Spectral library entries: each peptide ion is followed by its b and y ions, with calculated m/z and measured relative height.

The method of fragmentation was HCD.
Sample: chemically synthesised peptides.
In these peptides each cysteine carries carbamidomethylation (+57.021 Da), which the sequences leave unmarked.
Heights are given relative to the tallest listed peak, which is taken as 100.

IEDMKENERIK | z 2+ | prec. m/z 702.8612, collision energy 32
147.113=25.7 y1
243.134=38.6 b2
358.161=67.9 b3
524.284=68.5 y8^2
573.266=48.4 b9^2
581.798=93.4 y9^2
629.808=20.5 b10^2
646.319=61.2 y10^2
659.383=20.7 y5
788.426=100.0 y6
916.521=32.4 y7
1162.589=46.1 y9

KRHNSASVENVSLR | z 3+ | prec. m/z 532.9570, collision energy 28
175.119=13.9 y1
268.656=4.3 b4^2
285.203=2.9 b2
288.203=8.6 y2
312.172=22.6 b5^2
347.691=73.8 b6^2
359.198=5.1 y6^2
375.235=52.9 y3
391.207=64.1 b7^2
408.732=6.1 y7^2
422.262=6.0 b3
440.741=83.3 b8^2
452.248=4.7 y8^2
474.303=28.3 y4
505.262=79.9 b9^2
536.305=4.9 b4
562.284=32.8 b10^2
588.346=82.5 y5
611.818=23.8 b11^2
655.334=4.2 b12^2
656.834=3.0 y12^2
694.374=11.5 b6
711.876=2.8 b13^2
717.389=100.0 y6
781.406=11.1 b7
816.457=26.2 y7
880.475=7.3 b8
903.489=43.6 y8
974.527=9.3 y9
1009.517=2.6 b9
1061.559=1.7 y10

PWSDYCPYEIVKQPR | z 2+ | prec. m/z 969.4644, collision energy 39
175.119=36.6 y1
272.172=34.6 y2
284.139=60.3 b2
371.171=15.3 b3
400.230=10.3 y3
486.198=27.5 b4
528.325=18.0 y4
627.394=28.3 y5
740.478=26.3 y6
869.520=11.2 y7
1032.584=18.0 y8
1129.636=100.0 y9
1289.667=18.2 y10
1452.730=22.2 y11
1567.757=13.0 y12
1654.789=25.0 y13

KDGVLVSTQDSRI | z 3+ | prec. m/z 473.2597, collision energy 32
132.102=15.6 y1
244.129=21.0 b2
288.203=4.8 y2
301.151=6.2 b3
306.689=2.2 b6^2
309.664=5.4 y5^2
350.205=3.9 b7^2
360.188=8.6 y6^2
375.235=66.2 y3
400.219=25.6 b4
464.759=4.2 b9^2
490.262=69.7 y4
513.303=100.0 b5
612.372=30.7 b6
618.321=56.6 y5
699.404=9.6 b7
719.368=24.8 y6
806.400=34.0 y7
905.469=2.2 y8

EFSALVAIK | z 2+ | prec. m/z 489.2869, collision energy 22
147.113=26.2 y1
260.197=21.5 y2
272.197=0.7 y5^2
277.118=20.7 b2
307.715=2.1 y6^2
331.234=98.4 y3
351.231=39.7 y7^2
364.150=3.3 b3
424.766=5.9 y8^2
430.302=91.9 y4
435.187=0.9 b4
543.386=89.8 y5
548.271=0.8 b5
614.424=37.6 y6
701.456=100.0 y7
831.461=0.9 b8
848.524=3.3 y8

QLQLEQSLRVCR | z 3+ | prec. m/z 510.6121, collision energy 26
175.119=0.8 y1
242.150=9.4 b2
295.663=1.8 y4^2
352.205=3.9 y5^2
370.208=2.0 b3
395.721=12.0 y6^2
434.218=0.9 y3
459.751=32.4 y7^2
524.272=80.3 y8^2
580.814=100.0 y9^2
644.843=91.4 y10^2
701.385=10.9 y11^2

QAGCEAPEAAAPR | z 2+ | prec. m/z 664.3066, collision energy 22
175.119=4.4 y1
200.103=17.5 b2
257.124=16.8 b3
272.172=23.6 y2
343.209=23.6 y3
414.246=6.8 y4
536.248=6.3 y10^2
546.198=9.6 b5
564.759=7.4 y11^2
617.235=15.6 b6
711.378=100.0 y7
782.416=34.0 y8
911.458=20.4 y9
985.404=7.0 b10
1128.510=22.1 y11

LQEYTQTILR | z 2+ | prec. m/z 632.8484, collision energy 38
175.119=30.0 y1
242.150=39.2 b2
288.203=10.9 y2
371.193=9.0 b3
401.287=7.1 y3
502.335=18.2 y4
630.393=19.1 y5
731.441=38.7 y6
894.504=52.0 y7
1023.547=100.0 y8
1151.605=6.2 y9

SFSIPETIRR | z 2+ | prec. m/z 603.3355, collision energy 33
175.119=100.0 y1
235.108=49.8 b2
322.140=76.3 b3
386.227=93.2 y6^2
442.769=12.5 y7^2
486.285=16.2 y8^2
545.352=7.3 y4
559.819=7.0 y9^2
771.447=65.9 y6
971.563=8.0 y8
1031.552=8.7 b9

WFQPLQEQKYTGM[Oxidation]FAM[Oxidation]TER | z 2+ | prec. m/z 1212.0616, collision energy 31
175.119=17.0 y1
334.155=33.4 b2
405.209=8.4 y3
462.214=26.5 b3
623.282=10.1 y5
876.390=9.3 y14^2
929.452=10.2 b7
974.407=14.7 y8
981.458=100.0 y16^2
1045.488=15.8 y17^2
1075.455=13.2 y9
1238.518=21.3 y10
1348.668=13.7 b10
1366.613=13.6 y11
1449.716=8.9 b11
1494.672=14.7 y12
1623.714=12.7 y13

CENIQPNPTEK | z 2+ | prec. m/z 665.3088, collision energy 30
147.113=9.8 y1
276.155=7.1 y2
290.081=32.1 b2
404.123=62.5 b3
474.256=37.4 y4
517.208=28.6 b4
685.352=100.0 y6
813.410=13.6 y7
926.494=11.2 y8
1040.537=26.6 y9

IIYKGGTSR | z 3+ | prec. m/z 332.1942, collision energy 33
175.119=44.9 y1
262.151=5.7 y2
303.172=10.0 y6^2
420.220=5.2 y4
477.242=100.0 y5
605.337=32.4 y6
768.400=12.0 y7

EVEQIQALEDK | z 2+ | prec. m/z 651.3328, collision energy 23
147.113=6.4 y1
229.118=32.3 b2
262.140=22.8 y2
358.161=6.0 b3
391.182=35.3 y3
408.727=2.4 y7^2
472.756=8.3 y8^2
486.219=13.0 b4
504.266=27.5 y4
537.277=18.1 y9^2
575.304=59.2 y5
586.812=4.2 y10^2
599.304=10.9 b5
703.362=100.0 y6
727.362=3.5 b6
798.399=4.7 b7
816.446=67.7 y7
911.483=6.0 b8
944.505=36.8 y8
1040.526=4.7 b9
1073.547=67.0 y9

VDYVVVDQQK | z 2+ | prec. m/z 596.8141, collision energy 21
147.113=5.9 y1
215.103=22.0 b2
275.171=2.0 y2
378.166=50.8 b3
403.230=5.4 y3
408.235=1.5 y7^2
477.234=45.0 b4
489.766=31.9 y8^2
518.257=27.9 y4
576.303=28.4 b5
617.325=60.8 y5
675.371=9.9 b6
716.394=100.0 y6
790.398=1.8 b7
815.462=32.3 y7
978.525=26.8 y8
1046.515=2.7 b9
1093.552=9.4 y9